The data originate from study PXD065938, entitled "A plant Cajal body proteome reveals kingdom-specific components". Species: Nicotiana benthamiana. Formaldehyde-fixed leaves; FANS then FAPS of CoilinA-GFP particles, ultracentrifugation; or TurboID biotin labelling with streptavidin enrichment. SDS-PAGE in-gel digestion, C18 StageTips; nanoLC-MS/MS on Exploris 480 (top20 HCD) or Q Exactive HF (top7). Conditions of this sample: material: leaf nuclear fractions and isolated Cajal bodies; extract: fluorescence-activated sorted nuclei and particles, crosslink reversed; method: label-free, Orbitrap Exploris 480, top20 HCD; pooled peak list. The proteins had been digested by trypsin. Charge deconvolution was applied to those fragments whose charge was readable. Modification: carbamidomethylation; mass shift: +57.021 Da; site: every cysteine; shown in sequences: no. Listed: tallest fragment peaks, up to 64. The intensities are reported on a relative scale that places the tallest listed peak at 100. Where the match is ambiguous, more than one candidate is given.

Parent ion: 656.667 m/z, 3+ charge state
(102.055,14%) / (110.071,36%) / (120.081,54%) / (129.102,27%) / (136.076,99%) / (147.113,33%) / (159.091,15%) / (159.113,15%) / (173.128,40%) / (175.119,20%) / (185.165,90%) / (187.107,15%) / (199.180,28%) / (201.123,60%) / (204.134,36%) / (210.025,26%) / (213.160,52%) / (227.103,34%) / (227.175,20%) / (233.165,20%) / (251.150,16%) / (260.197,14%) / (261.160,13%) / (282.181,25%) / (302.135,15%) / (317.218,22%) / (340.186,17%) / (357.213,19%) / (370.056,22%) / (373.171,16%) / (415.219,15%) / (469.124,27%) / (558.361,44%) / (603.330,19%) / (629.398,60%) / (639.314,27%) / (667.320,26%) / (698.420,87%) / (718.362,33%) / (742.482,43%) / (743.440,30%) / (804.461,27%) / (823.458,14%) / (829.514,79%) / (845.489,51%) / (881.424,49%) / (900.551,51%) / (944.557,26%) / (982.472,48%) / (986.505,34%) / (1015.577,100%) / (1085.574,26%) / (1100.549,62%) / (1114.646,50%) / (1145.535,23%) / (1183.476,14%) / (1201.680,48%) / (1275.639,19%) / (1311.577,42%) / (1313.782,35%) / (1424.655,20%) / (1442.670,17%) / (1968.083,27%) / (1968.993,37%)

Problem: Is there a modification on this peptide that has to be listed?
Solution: No modifications to list.

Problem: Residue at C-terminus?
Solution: Lysine [K].

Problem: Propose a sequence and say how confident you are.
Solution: VIVVDPEAYTYDDEVLK, probability 0.99

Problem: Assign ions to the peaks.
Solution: 102.055 immonium E, 129.102 y1-H2O, 136.076 immonium Y, 147.113 y1, 185.165 a2, 213.160 b2, 260.197 y2, 603.330 y5, 718.362 y6, 823.458 b8, 881.424 y7, 982.472 y8, 1145.535 y9, 1424.655 y12-H2O, 1442.670 y12